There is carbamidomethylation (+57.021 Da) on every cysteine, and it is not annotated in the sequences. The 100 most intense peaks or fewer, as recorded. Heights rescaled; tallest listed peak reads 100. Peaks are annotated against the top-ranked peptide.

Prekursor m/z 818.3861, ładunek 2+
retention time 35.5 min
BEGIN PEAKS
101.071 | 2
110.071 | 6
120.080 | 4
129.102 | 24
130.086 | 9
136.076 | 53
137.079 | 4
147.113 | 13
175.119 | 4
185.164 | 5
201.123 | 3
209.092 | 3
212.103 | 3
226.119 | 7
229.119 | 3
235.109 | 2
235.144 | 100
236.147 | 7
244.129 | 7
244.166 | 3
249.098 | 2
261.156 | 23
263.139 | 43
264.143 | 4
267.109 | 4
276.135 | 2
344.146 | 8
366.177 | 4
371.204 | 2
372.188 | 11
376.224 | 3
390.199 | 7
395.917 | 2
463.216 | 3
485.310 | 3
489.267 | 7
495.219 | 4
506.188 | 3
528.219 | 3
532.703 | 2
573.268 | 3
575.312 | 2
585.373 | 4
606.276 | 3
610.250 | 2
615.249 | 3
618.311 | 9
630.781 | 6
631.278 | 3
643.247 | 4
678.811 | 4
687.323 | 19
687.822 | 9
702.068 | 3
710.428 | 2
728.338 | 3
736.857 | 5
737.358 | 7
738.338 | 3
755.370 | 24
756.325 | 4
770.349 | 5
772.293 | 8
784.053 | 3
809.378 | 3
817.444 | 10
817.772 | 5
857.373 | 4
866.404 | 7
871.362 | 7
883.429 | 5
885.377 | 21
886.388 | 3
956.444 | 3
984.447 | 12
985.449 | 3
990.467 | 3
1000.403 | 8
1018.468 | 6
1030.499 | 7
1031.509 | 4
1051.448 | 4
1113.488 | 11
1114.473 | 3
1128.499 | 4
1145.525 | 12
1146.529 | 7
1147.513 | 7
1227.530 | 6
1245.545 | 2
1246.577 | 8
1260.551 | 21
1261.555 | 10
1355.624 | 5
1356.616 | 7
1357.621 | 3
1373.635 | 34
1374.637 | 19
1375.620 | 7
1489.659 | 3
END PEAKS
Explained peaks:
- 147.11: y1
- 261.16: y2
- 390.20: y3
- 489.27: y4
- 618.31: y5
- 755.37: y6
- 883.43: y7
- 1030.50: y8
- 1145.53: y9
- 573.27: y9++
- 1260.55: y10
- 630.78: y10++
- 1373.64: y11
- 687.32: y11++
- 736.86: y12++
- 263.14: b2
- 376.22: b3
- 606.28: b5
- 1018.47: b8
- 1147.51: b9
- 1246.58: b10
- 1375.62: b11
- 1489.66: b12
- 129.10: y1-H2O
- 130.09: y1-NH3
- 244.13: y2-NH3
- 372.19: y3-H2O
- 737.36: y6-H2O
- 738.34: y6-NH3
- 866.40: y7-NH3
- 1128.50: y9-NH3
- 1355.62: y11-H2O
- 1356.62: y11-NH3
- 678.81: y11-NH3++
- 728.34: y12-NH3++
- 235.14: a2
- 990.47: a8
- 809.38: p-H2O++
- 201.12: internal-LD-CO
- 229.12: internal-LD
- 267.11: internal-HQ[Deamidated]
- 276.14: internal-FQ
- 344.15: internal-LDD
- 366.18: internal-HQ[Deamidated]V
- 495.22: internal-HQ[Deamidated]VE
- 506.19: internal-DDFQ
- 528.22: internal-DFQH
- 101.07: imm(Q)
- 110.07: imm(H)
- 120.08: imm(F)
- 136.08: imm(Y)
- 137.08: imm(Y) 13C
- 236.15: a2 13C
- 264.14: b2 13C
- 631.28: y10++ 13C
- 687.82: y11++ 13C
- 1031.51: y8 13C
- 1146.53: y9 13C
- 1261.56: y10 13C
- 1357.62: y11-NH3 13C
- 1374.64: y11 13C
Candidates, best first:
1. YVLDDFQHQ[Deamidated]VENK, 99%
Modifications: deamidation on Q9 | Molecular formula: C73H106N18O25 | Theoretical neutral mass: 1634.7577 Da | Error: -0.0 ppm | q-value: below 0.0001 | Observed mass: 1634.758 Da | Order not shown by the fragments: none

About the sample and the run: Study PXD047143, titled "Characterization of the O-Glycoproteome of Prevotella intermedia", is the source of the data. The sample is from Prevotella intermedia ATCC 25611 = DSM 20706. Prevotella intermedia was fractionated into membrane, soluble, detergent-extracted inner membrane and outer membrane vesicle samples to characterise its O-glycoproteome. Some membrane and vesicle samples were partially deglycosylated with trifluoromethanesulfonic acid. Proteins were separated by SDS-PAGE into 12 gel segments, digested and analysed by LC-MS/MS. Peptides were generated by digestion with trypsin. Instrument | Orbitrap Fusion Lumos.